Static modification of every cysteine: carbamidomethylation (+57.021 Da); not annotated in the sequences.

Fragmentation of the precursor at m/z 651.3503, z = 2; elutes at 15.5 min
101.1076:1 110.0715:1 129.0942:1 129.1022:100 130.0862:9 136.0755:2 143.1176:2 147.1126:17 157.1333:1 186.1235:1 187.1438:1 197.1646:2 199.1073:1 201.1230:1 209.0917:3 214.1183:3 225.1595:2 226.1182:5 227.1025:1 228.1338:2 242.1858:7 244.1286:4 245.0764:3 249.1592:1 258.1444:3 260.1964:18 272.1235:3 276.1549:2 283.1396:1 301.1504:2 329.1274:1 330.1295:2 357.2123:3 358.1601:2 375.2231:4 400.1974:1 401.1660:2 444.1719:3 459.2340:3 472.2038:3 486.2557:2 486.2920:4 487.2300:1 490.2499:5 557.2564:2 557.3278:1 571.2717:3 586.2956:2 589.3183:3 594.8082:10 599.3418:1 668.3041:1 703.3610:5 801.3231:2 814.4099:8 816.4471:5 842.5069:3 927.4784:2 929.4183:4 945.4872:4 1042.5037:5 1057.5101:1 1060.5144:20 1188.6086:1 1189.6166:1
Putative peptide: IKDELNVDDIK
Confidence in the match: near certain
Molecular formula: C56H96N14O21; Theoretical neutral mass: 1300.6874 Da; Bond coverage: 10 of 10; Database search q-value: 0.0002; Taxon: Acetivibrio thermocellus; Observed mass: 1300.686 Da
Peak labels:
y1-H2O 129.1022
y9 1060.5144
y2 260.1964
y1 147.1126
y10(2+) 594.8082
y1-NH3 130.0862
b2 242.1858
y6 703.3610
y4 490.2499
b9 1042.5037
y7 816.4471
y8 945.4872
y3 375.2231
b3 357.2123
int(NVDD) 444.1719
y5 589.3183
int(DELN) 472.2038
int(DEL) 358.1601
y10-NH3(2+) 586.2956
b4 486.2557
b2-NH3 225.1595
b8 927.4784
int(VDD) 330.1295
K immonium 101.1076
b5 599.3418
y10 isotope 1189.6166
y10 1188.6086
Looks chimeric with: DKGWPCAPIEK, 2+, precursor 650.82. Ions: b2 244.1286, y2 276.1549, b3 301.1504, y4 486.2920, b4 487.2300, y5 557.3278, y7 814.4099, y9 1057.5101

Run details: Sample conditions: organism: SEM1b microbial consortium (Ruminiclostridium thermocellum, Coprothermobacter proteolyticus, Methanothermobacter thermautotrophicus and others); material: cells from culture; medium: spruce cellulose medium; time: 13 h. The proteins had been digested by trypsin. Acquisition: HCD on Q Exactive.